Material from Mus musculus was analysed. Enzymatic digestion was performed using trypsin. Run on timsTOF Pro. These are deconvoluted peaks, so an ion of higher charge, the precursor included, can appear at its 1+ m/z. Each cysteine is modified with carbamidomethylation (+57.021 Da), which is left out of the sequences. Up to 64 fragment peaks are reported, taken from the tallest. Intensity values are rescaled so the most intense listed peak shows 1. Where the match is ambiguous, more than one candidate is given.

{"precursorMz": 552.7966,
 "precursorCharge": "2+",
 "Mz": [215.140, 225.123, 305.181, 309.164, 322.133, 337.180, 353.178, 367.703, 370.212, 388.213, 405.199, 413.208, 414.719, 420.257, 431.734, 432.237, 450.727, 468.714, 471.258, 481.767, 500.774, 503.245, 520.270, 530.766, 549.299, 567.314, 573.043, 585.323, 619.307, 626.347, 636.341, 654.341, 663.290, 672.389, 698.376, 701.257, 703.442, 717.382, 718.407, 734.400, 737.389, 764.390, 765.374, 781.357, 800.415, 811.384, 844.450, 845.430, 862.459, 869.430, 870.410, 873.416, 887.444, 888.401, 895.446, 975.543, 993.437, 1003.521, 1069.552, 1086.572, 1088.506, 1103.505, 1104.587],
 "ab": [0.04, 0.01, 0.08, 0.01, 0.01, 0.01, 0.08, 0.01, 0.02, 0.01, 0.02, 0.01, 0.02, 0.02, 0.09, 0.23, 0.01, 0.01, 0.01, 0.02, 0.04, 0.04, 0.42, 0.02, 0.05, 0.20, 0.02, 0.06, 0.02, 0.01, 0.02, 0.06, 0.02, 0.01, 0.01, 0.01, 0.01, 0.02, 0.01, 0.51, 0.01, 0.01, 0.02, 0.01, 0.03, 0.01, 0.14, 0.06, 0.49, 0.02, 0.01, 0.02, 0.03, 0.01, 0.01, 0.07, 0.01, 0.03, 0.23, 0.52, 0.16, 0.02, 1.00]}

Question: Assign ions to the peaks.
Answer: y3 305.181, y5 520.270, y6 734.400, y6++ 367.703, y7 862.459, y7++ 431.734, y8 975.543, b4 585.323, b6 800.415, b7 887.444, y5-NH3 503.245, y7-H2O 844.450, y7-NH3 845.430, b2-H2O 225.123, b3-H2O 353.178, b4-H2O 567.314, b5-H2O 654.341, b7-H2O 869.430, b7-NH3 870.410, a2 215.140, precursor 1104.587

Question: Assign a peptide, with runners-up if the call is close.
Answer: EIQK(hib)SQSAK
Confidence: 0.90

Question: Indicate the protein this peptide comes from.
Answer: Glucosamine-6-phosphate deaminase 1 (Gnpda1, O88958), residues 276 to 284.

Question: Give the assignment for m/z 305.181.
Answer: Peak m/z 305.181 -> y3: the last 3 residues (SAK), charge 1+.

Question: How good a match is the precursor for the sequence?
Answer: m/z calculated: 552.7984. Resulting error: -3.3 ppm.

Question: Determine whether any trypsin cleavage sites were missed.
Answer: No missed sites.